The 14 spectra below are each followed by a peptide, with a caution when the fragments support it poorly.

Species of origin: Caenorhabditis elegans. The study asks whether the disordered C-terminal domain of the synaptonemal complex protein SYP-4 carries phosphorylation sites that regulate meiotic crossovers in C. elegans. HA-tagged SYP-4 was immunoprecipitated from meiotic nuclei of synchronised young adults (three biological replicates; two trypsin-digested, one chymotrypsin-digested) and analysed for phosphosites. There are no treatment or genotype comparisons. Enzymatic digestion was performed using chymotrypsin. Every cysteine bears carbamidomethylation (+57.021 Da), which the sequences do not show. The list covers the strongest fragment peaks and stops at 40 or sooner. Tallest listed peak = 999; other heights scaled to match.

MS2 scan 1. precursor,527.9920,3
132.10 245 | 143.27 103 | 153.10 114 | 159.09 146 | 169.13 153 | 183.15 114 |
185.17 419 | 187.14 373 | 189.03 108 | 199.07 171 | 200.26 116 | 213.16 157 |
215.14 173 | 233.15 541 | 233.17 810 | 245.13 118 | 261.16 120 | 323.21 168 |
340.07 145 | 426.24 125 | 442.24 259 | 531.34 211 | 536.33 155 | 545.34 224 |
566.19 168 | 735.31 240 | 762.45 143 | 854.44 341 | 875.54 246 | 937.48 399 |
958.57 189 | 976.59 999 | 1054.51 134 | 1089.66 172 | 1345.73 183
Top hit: no reliable match
Neutral mass: 1580.954 Da

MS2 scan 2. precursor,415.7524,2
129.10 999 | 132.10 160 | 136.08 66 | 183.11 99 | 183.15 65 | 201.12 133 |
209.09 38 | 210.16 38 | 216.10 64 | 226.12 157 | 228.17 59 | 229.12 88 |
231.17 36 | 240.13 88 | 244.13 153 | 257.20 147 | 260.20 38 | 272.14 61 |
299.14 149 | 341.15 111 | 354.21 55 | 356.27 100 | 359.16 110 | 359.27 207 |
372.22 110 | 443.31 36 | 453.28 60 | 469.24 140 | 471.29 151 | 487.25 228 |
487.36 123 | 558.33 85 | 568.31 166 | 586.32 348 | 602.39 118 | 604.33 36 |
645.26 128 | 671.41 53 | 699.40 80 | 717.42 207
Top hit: IDDKKVL, good, 95%
Calculated monoisotopic mass: 829.4909 Da | Neutral mass: 829.490 Da | Residues the ladder does not order: none
Ions assigned: y1 (132.10), a2 (201.12), b2 (229.12), y2 (231.17), int(KKV) (356.27), int(DDK) (359.16), y3 (359.27), int(DKK) (372.22), int(DKKV) (471.29), int(DDKK) (487.25), y4 (487.36), y5 (602.39), a6 (671.41), b6 (699.40), y6 (717.42)

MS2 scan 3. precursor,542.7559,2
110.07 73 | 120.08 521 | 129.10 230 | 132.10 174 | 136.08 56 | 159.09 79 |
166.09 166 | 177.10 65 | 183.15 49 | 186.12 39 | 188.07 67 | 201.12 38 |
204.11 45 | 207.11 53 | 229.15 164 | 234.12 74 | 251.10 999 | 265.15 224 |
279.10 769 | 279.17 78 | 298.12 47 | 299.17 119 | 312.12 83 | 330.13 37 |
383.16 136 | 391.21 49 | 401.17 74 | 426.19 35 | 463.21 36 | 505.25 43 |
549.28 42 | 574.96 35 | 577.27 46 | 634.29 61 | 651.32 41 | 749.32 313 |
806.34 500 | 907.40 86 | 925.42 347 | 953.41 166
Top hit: SFRNEDGFL, good, 95%
Calculated monoisotopic mass: 1083.4985 Da | Neutral mass: 1083.497 Da | Residues the ladder does not order: S1-R3
Ions assigned: imm F (120.08), y1 (132.10), a2 (207.11), y2 (279.17), b3 (391.21), b4 (505.25), b5 (634.29), b6 (749.32), b7 (806.34), a8 (925.42), b8 (953.41)

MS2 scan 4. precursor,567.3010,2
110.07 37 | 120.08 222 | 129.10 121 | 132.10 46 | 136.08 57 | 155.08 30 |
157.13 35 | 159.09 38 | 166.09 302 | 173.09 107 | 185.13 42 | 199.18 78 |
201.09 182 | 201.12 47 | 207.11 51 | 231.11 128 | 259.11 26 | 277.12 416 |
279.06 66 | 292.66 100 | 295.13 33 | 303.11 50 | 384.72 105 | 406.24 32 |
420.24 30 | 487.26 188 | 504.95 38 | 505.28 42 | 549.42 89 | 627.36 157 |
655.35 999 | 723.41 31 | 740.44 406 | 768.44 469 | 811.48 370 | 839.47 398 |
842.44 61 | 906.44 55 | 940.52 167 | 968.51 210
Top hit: unassigned
Neutral mass: 1132.587 Da

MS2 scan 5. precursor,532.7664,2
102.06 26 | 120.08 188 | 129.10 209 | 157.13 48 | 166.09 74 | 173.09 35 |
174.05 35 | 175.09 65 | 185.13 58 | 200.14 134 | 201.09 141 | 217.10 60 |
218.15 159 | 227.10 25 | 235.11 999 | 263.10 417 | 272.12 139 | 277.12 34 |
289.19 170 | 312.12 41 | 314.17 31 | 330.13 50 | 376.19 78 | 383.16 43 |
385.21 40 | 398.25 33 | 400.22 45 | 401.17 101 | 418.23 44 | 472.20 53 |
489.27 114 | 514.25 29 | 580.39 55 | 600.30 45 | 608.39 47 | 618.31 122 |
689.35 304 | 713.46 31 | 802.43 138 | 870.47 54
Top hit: DFLAEAEAKA, good, 90%
Calculated monoisotopic mass: 1063.5186 Da | Neutral mass: 1063.518 Da | Residues the ladder does not order: D1-F2, K9-A10
Ions assigned: imm E (102.06), imm F (120.08), int(LA-28) (157.13), int(AE-28) (173.09), int(LA) (185.13), y2-18 (200.14), int(AE) (201.09), y2 (218.15), a2 (235.11), b2 (263.10), int(AEA) (272.12), y3 (289.19), int(EAE-18) (312.12), int(LAE) (314.17), int(EAE) (330.13), b3 (376.19), int(LAEA) (385.21), y4-18 (400.22), int(AEAE) (401.17), y4 (418.23), y5 (489.27), y6-18 (600.30), y6 (618.31), y7 (689.35), y8 (802.43)

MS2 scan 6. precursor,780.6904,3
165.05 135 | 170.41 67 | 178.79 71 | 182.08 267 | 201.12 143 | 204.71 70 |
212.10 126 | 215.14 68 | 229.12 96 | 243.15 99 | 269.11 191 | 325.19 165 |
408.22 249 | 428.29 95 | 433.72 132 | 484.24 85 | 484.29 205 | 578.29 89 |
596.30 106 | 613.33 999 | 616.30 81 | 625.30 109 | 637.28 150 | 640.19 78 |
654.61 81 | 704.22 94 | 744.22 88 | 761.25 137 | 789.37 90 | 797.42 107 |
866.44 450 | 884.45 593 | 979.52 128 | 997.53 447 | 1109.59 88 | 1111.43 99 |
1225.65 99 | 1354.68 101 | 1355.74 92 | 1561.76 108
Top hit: none found
Neutral mass: 2339.049 Da

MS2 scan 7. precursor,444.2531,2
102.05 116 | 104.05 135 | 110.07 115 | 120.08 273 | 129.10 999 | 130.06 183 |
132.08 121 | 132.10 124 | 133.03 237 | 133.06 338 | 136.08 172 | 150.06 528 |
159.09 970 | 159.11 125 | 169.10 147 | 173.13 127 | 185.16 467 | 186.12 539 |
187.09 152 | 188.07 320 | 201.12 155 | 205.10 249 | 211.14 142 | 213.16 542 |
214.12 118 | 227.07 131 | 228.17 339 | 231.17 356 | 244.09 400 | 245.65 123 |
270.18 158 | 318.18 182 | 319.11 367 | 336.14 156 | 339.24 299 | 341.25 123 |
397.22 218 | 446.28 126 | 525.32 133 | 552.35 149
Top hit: no confident match
Neutral mass: 886.492 Da

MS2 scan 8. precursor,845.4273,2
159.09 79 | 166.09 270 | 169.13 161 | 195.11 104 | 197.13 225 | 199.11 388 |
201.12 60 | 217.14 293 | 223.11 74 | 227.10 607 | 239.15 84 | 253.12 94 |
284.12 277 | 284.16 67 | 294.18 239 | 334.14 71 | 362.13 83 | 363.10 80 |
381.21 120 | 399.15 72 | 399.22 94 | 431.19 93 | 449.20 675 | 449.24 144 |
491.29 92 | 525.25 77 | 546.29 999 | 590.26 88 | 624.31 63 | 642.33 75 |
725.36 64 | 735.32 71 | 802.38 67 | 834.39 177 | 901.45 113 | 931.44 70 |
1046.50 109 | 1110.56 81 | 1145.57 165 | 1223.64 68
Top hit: QKTPTWGTVELPEGF, tentative, 60%
Neutral mass: 1688.840 Da
Ions assigned: imm W (159.09), y1 (166.09), y2 (223.11), b2-18 (239.15), int(PEG) (284.12), y3-18 (334.14), y4-18 (431.19), y4 (449.20), int(PTWGTV) (642.33), b6-17 (725.36), b10-18 (1110.56), b11-18 (1223.64)

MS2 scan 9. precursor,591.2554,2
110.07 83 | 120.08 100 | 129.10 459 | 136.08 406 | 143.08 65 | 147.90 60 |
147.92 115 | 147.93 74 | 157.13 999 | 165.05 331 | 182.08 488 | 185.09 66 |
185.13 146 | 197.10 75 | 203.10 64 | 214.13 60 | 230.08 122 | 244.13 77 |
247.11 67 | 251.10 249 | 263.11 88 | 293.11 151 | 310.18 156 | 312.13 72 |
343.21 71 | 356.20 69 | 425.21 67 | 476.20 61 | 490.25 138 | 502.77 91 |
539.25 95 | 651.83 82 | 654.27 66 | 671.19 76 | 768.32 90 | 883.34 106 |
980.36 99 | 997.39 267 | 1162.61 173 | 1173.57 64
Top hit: AINDNDNDKY, firm, 99%
Calculated monoisotopic mass: 1180.4996 Da | Neutral mass: 1180.496 Da | Residues the ladder does not order: A1-I2
Ions assigned: imm Y (136.08), a2 (157.13), y1 (182.08), b2 (185.13), int(ND) (230.08), int(DK) (244.13), y2 (310.18), y3 (425.21), y4 (539.25), y5 (654.27), y6 (768.32), y7 (883.34), y8-17 (980.36), y8 (997.39)

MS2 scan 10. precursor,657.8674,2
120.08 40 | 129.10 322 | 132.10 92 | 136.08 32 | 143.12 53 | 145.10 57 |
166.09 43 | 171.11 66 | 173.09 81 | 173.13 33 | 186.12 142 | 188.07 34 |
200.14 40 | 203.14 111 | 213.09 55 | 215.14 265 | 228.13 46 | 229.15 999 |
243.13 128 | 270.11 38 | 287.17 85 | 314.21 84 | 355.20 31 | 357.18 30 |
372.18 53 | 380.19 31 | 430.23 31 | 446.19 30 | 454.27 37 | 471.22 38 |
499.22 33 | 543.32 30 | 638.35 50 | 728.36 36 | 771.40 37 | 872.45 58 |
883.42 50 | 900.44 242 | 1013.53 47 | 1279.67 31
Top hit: TAEKLNNELVAL, firm, 99%
Calculated monoisotopic mass: 1313.7191 Da | Neutral mass: 1313.720 Da | Residues the ladder does not order: T1-A2, E3-K4
Ions assigned: y1 (132.10), a2 (145.10), b2 (173.09), y2 (203.14), int(NEL) (357.18), b4 (430.23), int(LNNE) (471.22), b5 (543.32), b7 (771.40), a8 (872.45), b8-17 (883.42), b8 (900.44), b9 (1013.53)

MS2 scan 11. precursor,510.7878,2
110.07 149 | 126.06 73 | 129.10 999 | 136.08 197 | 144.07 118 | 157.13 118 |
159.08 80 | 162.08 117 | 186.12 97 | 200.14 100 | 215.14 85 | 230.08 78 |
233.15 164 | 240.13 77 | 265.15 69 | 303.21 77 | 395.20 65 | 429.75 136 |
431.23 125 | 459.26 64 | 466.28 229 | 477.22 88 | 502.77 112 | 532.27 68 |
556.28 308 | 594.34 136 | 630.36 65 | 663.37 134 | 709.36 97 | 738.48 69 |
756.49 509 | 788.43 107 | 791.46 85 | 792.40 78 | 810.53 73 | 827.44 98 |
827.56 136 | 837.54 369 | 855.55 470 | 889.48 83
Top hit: ASAKTGSGKTL, good, 90%
Calculated monoisotopic mass: 1019.5611 Da | Neutral mass: 1019.561 Da | Residues the ladder does not order: A1-S2, G6-K9
Ions assigned: b2 (159.08), y2-18 (215.14), y2 (233.15), b5 (459.26), y7 (663.37), b9 (788.43), y8 (791.46), b10 (889.48)

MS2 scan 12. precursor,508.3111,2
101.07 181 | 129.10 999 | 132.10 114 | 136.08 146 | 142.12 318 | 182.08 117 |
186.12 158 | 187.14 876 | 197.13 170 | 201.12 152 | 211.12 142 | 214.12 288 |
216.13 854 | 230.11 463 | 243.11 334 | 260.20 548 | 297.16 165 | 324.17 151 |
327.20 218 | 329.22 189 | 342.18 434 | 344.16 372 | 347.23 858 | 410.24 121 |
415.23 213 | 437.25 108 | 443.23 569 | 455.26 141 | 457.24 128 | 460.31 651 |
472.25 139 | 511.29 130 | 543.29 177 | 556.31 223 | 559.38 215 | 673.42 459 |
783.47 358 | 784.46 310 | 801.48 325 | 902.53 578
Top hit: ITQNVISKL, firm, 99%
Calculated monoisotopic mass: 1014.6073 Da | Neutral mass: 1014.608 Da | Residues the ladder does not order: none
Ions assigned: imm Q (101.07), y1 (132.10), int(NV-28) (186.12), a2 (187.14), b2-18 (197.13), int(IS) (201.12), int(NV) (214.12), int(SK) (216.13), int(TQ) (230.11), int(QN) (243.11), y2 (260.20), int(NVI) (327.20), y3-18 (329.22), int(QNV) (342.18), int(TQN) (344.16), y3 (347.23), int(TQNV) (443.23), int(QNVI) (455.26), b4 (457.24), y4 (460.31), b5 (556.31), y5 (559.38), y6 (673.42), y7-18 (783.47), y7-17 (784.46), y7 (801.48), y8 (902.53)

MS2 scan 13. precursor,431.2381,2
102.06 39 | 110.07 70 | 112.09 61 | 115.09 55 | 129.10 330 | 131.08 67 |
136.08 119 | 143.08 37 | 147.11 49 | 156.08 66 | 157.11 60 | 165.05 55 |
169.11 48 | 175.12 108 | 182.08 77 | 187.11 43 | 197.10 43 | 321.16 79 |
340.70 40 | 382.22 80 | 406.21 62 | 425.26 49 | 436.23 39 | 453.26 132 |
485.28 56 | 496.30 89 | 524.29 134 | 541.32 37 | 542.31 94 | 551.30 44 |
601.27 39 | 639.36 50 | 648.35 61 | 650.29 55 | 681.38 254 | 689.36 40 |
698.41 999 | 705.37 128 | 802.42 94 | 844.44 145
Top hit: RGNVPRY, good, 85%
Calculated monoisotopic mass: 860.4617 Da | Neutral mass: 860.462 Da | Residues the ladder does not order: N3-P5
Ions assigned: imm R-17 (112.09), imm Y (136.08), y1 (182.08), b2-17 (197.10), y2-17 (321.16), b6(2+) (340.70), a5 (496.30), b5 (524.29), y5 (648.35), y6 (705.37)

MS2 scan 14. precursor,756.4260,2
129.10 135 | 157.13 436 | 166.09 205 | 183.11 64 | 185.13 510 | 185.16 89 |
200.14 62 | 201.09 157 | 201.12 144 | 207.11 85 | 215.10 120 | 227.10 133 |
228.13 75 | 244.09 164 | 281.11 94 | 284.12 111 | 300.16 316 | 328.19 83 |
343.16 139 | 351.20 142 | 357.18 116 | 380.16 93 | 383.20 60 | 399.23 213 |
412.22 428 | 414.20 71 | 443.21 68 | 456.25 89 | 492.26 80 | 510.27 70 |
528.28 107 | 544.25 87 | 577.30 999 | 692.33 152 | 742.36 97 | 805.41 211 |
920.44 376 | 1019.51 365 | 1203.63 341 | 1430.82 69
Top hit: unidentified
Neutral mass: 1510.837 Da